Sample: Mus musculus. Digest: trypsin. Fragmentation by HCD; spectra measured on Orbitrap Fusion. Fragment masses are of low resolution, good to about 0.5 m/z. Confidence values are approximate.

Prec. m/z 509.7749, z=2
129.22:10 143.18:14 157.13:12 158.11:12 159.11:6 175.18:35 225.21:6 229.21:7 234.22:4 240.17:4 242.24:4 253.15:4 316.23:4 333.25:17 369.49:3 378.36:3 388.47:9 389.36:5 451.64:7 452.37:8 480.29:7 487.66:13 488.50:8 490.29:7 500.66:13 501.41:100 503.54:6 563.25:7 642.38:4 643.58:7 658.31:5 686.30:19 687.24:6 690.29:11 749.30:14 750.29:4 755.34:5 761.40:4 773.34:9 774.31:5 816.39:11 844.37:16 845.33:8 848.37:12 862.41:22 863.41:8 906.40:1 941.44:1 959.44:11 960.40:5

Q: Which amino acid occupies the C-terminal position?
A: Arginine [R].

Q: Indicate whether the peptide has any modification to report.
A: The answer is no.

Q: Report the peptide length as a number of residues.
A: 8 residues long.

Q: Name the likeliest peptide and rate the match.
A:
1. RLWTESAR [very high]

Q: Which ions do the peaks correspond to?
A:
175.18: y1
862.41: y7
686.30: b5
333.25: y3
844.37: b7
749.30: y6
500.66: precursor-H2O++
157.13: y1-H2O
816.39: a7
773.34: b6
863.41: y7 13C
563.25: y5
687.24: b5 13C
755.34: b6-H2O
658.31: a5
774.31: b6 13C
242.24: a2
750.29: y6 13C
253.15: b2-NH3

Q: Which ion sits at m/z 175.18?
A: Assignment for m/z 175.18: y1, i.e. the last residue (R), charge 1+.

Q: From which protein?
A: Retinol dehydrogenase 13 (Rdh13, Q8CEE7), residues 308 to 315.